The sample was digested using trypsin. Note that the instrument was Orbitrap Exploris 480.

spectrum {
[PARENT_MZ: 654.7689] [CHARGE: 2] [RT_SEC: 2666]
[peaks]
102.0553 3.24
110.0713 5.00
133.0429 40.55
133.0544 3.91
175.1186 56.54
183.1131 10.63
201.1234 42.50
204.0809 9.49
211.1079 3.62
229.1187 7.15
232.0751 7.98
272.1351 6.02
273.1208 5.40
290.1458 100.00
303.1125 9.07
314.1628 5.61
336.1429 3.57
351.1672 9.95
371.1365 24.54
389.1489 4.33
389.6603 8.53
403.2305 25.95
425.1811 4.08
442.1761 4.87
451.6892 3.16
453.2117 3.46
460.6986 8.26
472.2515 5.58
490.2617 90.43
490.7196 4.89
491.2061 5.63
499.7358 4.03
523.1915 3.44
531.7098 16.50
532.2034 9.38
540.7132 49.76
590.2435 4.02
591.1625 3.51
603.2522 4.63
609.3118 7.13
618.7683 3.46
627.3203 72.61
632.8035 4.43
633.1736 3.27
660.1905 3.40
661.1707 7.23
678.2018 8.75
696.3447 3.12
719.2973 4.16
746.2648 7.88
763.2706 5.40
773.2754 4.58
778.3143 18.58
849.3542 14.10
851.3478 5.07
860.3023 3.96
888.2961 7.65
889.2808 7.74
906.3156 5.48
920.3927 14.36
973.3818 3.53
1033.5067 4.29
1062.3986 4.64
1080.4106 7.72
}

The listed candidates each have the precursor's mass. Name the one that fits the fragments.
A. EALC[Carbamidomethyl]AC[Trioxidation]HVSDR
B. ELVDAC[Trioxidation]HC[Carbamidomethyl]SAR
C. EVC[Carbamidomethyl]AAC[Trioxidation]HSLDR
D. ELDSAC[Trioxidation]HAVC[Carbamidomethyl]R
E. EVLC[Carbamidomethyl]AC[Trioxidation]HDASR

C, which is EVC[Carbamidomethyl]AAC[Trioxidation]HSLDR.

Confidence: 90%
Fragment assignments: 102.0553 a1, 110.0713 H immonium, 133.0429 C(cam) immonium, 175.1186 y1, 201.1234 a2, 204.0809 C[Carbamidomethyl]A-CO internal, 211.1079 b2-H2O, 229.1187 b2, 232.0751 C[Carbamidomethyl]A internal, 272.1351 y2-H2O, 273.1208 y2-NH3, 290.1458 y2, 303.1125 C[Carbamidomethyl]AA internal, 314.1628 y5++, 371.1365 b3-H2O, 389.1489 b3, 389.6603 y6++, 403.2305 y3, 425.1811 y7++, 442.1761 b4-H2O, 451.6892 y8-H2O++, 453.2117 HSLD internal, 460.6986 y8++, 472.2515 y4-H2O, 490.2617 y4, 531.7098 y9-H2O++, 532.2034 y9-NH3++, 540.7132 y9++, 590.2435 y10++, 609.3118 y5-H2O, 627.3203 y5, 778.3143 y6, 849.3542 y7, 888.2961 b8-H2O, 906.3156 b8, 920.3927 y8, 1062.3986 y9-H2O, 1080.4106 y9